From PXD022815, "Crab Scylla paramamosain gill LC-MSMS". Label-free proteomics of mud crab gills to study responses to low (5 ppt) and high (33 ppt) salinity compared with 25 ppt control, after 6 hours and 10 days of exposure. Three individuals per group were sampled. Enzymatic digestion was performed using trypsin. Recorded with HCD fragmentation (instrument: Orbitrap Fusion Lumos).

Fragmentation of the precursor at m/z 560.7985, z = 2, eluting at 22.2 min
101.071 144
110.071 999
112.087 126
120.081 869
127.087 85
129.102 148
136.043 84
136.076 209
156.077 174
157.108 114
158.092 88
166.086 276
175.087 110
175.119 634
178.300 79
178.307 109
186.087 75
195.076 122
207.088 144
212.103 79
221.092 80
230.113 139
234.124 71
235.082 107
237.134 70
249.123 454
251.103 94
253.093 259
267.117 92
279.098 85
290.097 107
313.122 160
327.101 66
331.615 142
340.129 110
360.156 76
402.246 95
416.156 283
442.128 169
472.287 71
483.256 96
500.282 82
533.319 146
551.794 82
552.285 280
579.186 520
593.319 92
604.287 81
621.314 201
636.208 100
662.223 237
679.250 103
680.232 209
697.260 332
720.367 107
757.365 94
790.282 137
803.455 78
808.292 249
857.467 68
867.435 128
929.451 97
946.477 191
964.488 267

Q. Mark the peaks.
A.
ion	m/z
y1	175.119
y4	500.282
y6	720.367
y7	867.435
y8	964.488
b5	621.314
b8	946.477
y1-H2O	157.108
y1-NH3	158.092
y4-NH3	483.256
b2-NH3	237.134
b5-NH3	604.287
b8-NH3	929.451
a5	593.319
prec-H2O++	551.794
prec-NH3++	552.285
immonium R-NH3	112.087
immonium F	120.081
immonium Y	136.076

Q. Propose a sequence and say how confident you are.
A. RPFGYPLDR - secure, 99%